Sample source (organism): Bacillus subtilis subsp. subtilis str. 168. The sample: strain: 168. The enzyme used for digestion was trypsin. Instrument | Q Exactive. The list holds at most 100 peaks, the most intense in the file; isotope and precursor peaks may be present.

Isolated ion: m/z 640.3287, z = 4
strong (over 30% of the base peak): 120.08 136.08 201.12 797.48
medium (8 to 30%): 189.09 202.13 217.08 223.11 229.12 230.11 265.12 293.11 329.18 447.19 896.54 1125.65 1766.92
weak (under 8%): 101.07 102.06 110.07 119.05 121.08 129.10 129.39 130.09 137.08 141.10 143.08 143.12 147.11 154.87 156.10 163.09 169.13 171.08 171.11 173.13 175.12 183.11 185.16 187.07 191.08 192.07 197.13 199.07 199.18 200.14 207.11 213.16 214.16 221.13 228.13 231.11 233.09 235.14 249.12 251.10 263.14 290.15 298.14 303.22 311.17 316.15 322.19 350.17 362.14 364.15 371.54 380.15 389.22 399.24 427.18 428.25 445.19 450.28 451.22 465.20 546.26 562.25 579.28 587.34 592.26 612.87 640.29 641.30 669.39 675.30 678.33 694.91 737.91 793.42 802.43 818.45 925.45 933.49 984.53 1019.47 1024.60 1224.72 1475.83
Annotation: y1 +K = 147.11, y2 +R = 303.22, y3 +F = 450.28, y4 +H = 587.34, y6 +PL = 797.48, y6^2 = 399.24, y7 +V = 896.54, y8 +Q = 1024.60, y9 +T = 1125.65, y10 +V = 1224.72, y10^2 = 612.87, y12^2 +SY = 737.91, y13^2 +E = 802.43, y14 +Y = 1766.92, y15^2 +V = 933.49, b2 +DI = 229.12, b3 +S = 316.15, b4 +E = 445.19, b5 +F = 592.26, y1-18 = 129.10, y1-17 = 130.09, y13-18^2 = 793.42, b3-18 = 298.14, b4-18 = 427.18, b6-18 = 675.30, a2 = 201.12, int. VP-28 = 169.13, int. SE-28 = 189.09, int. VP = 197.13, int. SE-18 = 199.07, int. QV-28 = 200.14, int. SE = 217.08, int. FT-28 = 221.13, int. SY-28 = 223.11, int. QV = 228.13, int. TQ = 230.11, int. FT-18 = 231.11, int. SY-18 = 233.09, int. VY-28 = 235.14, int. FT = 249.12, int. SY = 251.10, int. VY = 263.14, int. YE-28 = 265.12, int. YE = 293.11, int. VTQ-18 = 311.17, int. VTQ = 329.18, int. SYV = 350.17, int. YES-18 = 362.14, int. SEF = 364.15, int. YES = 380.15, int. SYVT = 451.22, int. SEFT = 465.20, Imm-Q = 101.07, Imm-E = 102.06, Imm-H = 110.07, Imm-F = 120.08, Imm-Y = 136.08, Imm-F M+1 = 121.08, Imm-Y M+1 = 137.08, a2 M+1 = 202.13
Possible peptides:
#1 DISEFTVYESYVTQVPLHFRK, 99%
Formula: C119H176N28O35
Calculated mass: 2557.2853 Da
Error: +0.2 ppm
Backbone bonds with an ion: 17 of 20
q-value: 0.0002
Protein: Putative phosphatase YxeH (yxeH, P54947)
Protein positions: 120-140
Taxon: Bacillus subtilis
Order not shown by the fragments: D1-I2, S10-Y11, P16-L17